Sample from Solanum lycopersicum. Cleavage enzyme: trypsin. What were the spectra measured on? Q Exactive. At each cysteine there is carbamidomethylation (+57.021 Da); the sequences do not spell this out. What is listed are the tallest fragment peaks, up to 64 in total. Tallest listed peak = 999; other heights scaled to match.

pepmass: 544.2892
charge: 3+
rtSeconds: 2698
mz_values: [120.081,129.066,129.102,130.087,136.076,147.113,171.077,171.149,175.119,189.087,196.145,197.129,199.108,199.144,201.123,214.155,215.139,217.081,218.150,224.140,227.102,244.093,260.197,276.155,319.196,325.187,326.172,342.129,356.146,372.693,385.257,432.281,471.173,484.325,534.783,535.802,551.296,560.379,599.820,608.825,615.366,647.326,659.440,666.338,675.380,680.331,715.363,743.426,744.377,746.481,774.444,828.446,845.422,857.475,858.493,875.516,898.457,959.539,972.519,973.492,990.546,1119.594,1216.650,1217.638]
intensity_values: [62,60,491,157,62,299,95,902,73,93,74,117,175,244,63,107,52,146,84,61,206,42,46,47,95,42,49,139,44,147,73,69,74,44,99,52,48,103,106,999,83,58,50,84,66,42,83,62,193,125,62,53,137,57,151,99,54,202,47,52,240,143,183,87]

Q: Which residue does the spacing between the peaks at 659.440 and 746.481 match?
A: The two peaks differ by 87.041; this matches serine (S), residue mass 87.032.

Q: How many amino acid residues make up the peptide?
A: The peptide is 15 residues long.

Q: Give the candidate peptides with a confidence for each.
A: VVTDPEDESVKLTAK - very high, 99%

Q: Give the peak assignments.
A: y11++ at 608.83, a2+ at 171.15, y1-H2O+ at 129.10, y1+ at 147.11, b2+ at 199.14, y9+ at 990.55, int(PE) at 227.10, y11+ at 1216.65, int(PE-CO) at 199.11, y1-NH3+ at 130.09, y8-NH3+ at 858.49, int(TD) at 217.08, y10+ at 1119.59, int(DPE) at 342.13, y7+ at 746.48, int(LT-H2O) at 197.13, y11-H2O++ at 599.82, y5+ at 560.38, y8+ at 875.52, y3+ at 319.20, int(TD-CO) at 189.09, y2+ at 218.15, y12++ at 666.34, int(PEDE) at 471.17, y4+ at 432.28, y2-NH3+ at 201.12, int(LT) at 215.14, y6+ at 659.44, y10-H2O++ at 551.30, y9-H2O+ at 972.52

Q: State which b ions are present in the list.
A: b2.

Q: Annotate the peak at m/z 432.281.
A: mz=432.281; ion=y4+; description=the last 4 residues (LTAK), charge 1+

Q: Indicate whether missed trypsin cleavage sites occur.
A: Missed sites: 1, after K11.